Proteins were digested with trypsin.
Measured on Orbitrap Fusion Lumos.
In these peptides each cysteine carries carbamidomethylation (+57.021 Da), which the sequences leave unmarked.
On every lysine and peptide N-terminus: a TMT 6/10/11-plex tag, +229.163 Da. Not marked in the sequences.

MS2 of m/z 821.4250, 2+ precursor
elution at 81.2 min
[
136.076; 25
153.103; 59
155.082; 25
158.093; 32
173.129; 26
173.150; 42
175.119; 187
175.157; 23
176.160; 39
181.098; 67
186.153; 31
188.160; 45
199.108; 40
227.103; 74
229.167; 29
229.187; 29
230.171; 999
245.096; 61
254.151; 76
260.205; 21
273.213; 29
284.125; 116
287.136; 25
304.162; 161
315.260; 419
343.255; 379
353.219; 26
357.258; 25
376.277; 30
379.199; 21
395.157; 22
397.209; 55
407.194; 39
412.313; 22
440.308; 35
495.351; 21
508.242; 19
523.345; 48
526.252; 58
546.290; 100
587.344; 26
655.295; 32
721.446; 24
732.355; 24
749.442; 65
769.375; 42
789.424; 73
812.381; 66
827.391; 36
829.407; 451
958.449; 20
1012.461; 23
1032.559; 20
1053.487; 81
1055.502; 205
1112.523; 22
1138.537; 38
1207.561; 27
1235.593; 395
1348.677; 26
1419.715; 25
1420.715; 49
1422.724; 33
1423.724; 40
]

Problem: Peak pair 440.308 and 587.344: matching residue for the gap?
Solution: The gap equals 147.036 and corresponds to methionine (M) with oxidation, which has a residue mass of 147.035.

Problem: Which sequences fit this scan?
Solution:
1. LPM(ox)PEPGELEER (confidence 0.99)

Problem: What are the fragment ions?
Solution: 158.093 y1-NH3, 175.119 y1, 230.171 cleaved tag, 284.125 internal-EPG, 287.136 y2-NH3, 304.162 y2, 315.260 a1, 343.255 b1, 397.209 internal-PGEL, 412.313 a2, 440.308 b2, 523.345 b3-CH4SO, 526.252 internal-PGELE, 546.290 y4, 587.344 b3, 655.295 internal-PGELEE, 732.355 y6, 749.442 b5-CH4SO, 789.424 precursor-CH4SO²⁺, 812.381 y7-NH3, 829.407 y7, 958.449 y8, 1032.559 b8-CH4SO, 1055.502 y9, 1138.537 y10-CH4SO, 1235.593 y11-CH4SO

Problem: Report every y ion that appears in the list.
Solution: y1, y2, y4, y6, y7, y8 and y9.

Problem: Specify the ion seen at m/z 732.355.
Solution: The peak at m/z 732.355 belongs to y6, i.e. the last 6 residues (GELEER), charge 1+.

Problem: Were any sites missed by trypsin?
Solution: Missed cleavages: none.

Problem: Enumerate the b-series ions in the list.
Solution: b1, b2 and b3.